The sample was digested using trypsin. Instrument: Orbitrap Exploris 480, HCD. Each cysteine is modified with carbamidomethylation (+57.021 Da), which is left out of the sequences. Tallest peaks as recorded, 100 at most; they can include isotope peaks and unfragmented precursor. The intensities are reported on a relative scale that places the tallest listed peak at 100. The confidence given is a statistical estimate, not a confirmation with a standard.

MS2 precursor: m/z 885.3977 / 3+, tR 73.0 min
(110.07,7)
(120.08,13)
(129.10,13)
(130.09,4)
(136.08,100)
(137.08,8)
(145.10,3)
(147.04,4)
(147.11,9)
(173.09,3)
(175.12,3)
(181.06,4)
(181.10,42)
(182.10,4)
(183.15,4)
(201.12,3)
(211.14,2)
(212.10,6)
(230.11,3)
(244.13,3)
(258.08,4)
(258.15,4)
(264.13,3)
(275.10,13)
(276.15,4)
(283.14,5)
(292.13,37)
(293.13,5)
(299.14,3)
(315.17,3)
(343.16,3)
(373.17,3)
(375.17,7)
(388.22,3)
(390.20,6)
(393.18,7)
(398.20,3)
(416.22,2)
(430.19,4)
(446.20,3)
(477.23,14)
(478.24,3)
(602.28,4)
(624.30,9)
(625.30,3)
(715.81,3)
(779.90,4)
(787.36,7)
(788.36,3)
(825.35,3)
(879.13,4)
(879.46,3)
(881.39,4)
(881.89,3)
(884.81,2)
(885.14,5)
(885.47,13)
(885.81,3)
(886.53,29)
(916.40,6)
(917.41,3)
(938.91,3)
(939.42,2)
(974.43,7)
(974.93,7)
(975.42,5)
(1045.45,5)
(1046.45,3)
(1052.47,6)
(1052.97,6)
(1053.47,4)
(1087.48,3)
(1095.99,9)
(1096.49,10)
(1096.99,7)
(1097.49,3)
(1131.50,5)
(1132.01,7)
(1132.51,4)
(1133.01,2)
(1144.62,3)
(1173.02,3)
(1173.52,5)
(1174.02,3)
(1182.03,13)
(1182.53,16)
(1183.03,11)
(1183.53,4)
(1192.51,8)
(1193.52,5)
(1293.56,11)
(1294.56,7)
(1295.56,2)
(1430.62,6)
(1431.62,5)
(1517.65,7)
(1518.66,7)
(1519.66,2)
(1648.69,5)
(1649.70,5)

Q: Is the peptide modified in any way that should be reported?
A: No, none to report.

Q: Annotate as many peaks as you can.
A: y1 +K (147.11) | y2 +E (276.15) | y3 +N (390.20) | y4 +S (477.23) | y5 +F (624.30) | y6 +Y (787.36) | y7 +E (916.40) | y8 +E (1045.45) | y9 +F (1192.51) | y10 +T (1293.56) | y11 +H (1430.62) | y11^2+ (715.81) | y12 +S (1517.65) | y13 +M (1648.69) | y14^2+ +I (881.39) | y15^2+ +D (938.91) | y16^2+ +A (974.43) | y18^2+ +GV (1052.47) | y19^2+ +S (1095.99) | y20^2+ +A (1131.50) | y21^2+ +T (1182.03) | b2 +YQ (292.13) | b3 +T (393.18) | y1-H2O (129.10) | y1-NH3 (130.09) | y2-H2O (258.15) | y3-NH3 (373.17) | y4-H2O^2+ (230.11) | y19-NH3^2+ (1087.48) | y21-H2O^2+ (1173.02) | y21-NH3^2+ (1173.52) | b2-NH3 (275.10) | b3-H2O (375.17) | b4-H2O (446.20) | a2 (264.13) | int(TA-CO) (145.10) | int(TA) (173.09) | int(SGV) (244.13) | int(ASGV) (315.17) | int(GVAD) (343.16) | immonium H (110.07) | immonium F (120.08) | immonium Y (136.08) | immonium Y M+1 (137.08) | b2 M+1 (293.13) | y4 M+1 (478.24) | y5 M+1 (625.30) | y6 M+1 (788.36) | y14^2+ M+1 (881.89) | y7 M+1 (917.41) | y16^2+ M+1 (974.93) | y16^2+ M+2 (975.42) | y8 M+1 (1046.45) | y18^2+ M+1 (1052.97) | y18^2+ M+2 (1053.47) | y19^2+ M+1 (1096.49) | y19^2+ M+2 (1096.99) | y19^2+ M+3 (1097.49) | y20^2+ M+1 (1132.01) | y20^2+ M+2 (1132.51) | y20^2+ M+3 (1133.01) | y21-NH3^2+ M+1 (1174.02) | y21^2+ M+1 (1182.53) | y21^2+ M+2 (1183.03) | y21^2+ M+3 (1183.53) | y9 M+1 (1193.52) | y10 M+1 (1294.56) | y10 M+2 (1295.56) | y11 M+1 (1431.62) | y12 M+1 (1518.66) | y12 M+2 (1519.66) | y13 M+1 (1649.70)

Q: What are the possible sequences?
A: YQTASGVADIMSHTFEEYFSNEK [0.99]

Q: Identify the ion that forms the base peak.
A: m/z 136.08 is identified as immonium Y, representing the immonium ion of tyrosine.

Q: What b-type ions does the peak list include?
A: b2 and b3.